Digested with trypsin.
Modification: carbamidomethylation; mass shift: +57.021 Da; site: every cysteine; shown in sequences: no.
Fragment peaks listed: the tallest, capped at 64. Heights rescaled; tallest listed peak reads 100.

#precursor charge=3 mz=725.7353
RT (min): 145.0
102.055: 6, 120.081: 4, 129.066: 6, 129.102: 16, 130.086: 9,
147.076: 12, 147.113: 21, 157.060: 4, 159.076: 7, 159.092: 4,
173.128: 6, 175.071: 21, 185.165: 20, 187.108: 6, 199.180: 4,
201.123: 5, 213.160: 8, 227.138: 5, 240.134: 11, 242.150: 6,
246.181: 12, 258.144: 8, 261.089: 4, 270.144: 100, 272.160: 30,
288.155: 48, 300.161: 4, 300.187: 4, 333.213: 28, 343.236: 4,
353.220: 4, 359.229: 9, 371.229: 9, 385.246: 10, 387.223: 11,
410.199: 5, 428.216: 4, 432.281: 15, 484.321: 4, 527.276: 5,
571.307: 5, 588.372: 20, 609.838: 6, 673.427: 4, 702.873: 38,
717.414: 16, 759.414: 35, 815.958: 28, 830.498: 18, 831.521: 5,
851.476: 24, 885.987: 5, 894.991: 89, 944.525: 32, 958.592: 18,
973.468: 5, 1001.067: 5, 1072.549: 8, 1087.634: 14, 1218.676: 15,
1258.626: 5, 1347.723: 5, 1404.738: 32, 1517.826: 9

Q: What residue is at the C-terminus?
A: Lysine, symbol K.

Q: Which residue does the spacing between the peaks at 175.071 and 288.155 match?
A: Gap: 113.084 | Match: leucine or isoleucine (L/I) | Residue mass: 113.084

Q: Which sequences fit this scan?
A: SSLVSALLGEMEKLEGVVSVK
Confidence: 99%

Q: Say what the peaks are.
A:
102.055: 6 E immonium, 120.081: 4 n/a, 129.066: 6 n/a, 129.102: 16 y1-H2O, 130.086: 9 y1-NH3,
147.076: 12 a2, 147.113: 21 y1, 157.060: 4 b2-H2O, 159.076: 7 int SA, 159.092: 4 n/a,
173.128: 6 int SL-CO, 175.071: 21 b2, 185.165: 20 int LV-CO, 187.108: 6 int VS, 199.180: 4 n/a,
201.123: 5 int SL, 213.160: 8 int LV, 227.138: 5 n/a, 240.134: 11 int EK-H2O, 242.150: 6 n/a,
246.181: 12 y2, 258.144: 8 int EK, 261.089: 4 int EM, 270.144: 100 b3-H2O, 272.160: 30 int SAL,
288.155: 48 b3, 300.161: 4 n/a, 300.187: 4 n/a, 333.213: 28 y3, 343.236: 4 n/a,
353.220: 4 int EKL-H2O, 359.229: 9 a4, 371.229: 9 int EKL, 385.246: 10 int SALL, 387.223: 11 b4,
410.199: 5 n/a, 428.216: 4 n/a, 432.281: 15 y4, 484.321: 4 n/a, 527.276: 5 b6-H2O,
571.307: 5 n/a, 588.372: 20 y6, 609.838: 6 y11²⁺, 673.427: 4 n/a, 702.873: 38 y13²⁺,
717.414: 16 y7, 759.414: 35 y14²⁺, 815.958: 28 y15²⁺, 830.498: 18 y8, 831.521: 5 n/a,
851.476: 24 y16²⁺, 885.987: 5 y17-H2O²⁺, 894.991: 89 y17²⁺, 944.525: 32 y18²⁺, 958.592: 18 y9,
973.468: 5 n/a, 1001.067: 5 y19²⁺, 1072.549: 8 n/a, 1087.634: 14 y10, 1218.676: 15 y11,
1258.626: 5 n/a, 1347.723: 5 y12, 1404.738: 32 y13, 1517.826: 9 y14

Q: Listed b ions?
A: b2, b3 and b4.

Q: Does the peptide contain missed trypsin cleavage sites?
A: 1 left uncut: after K13.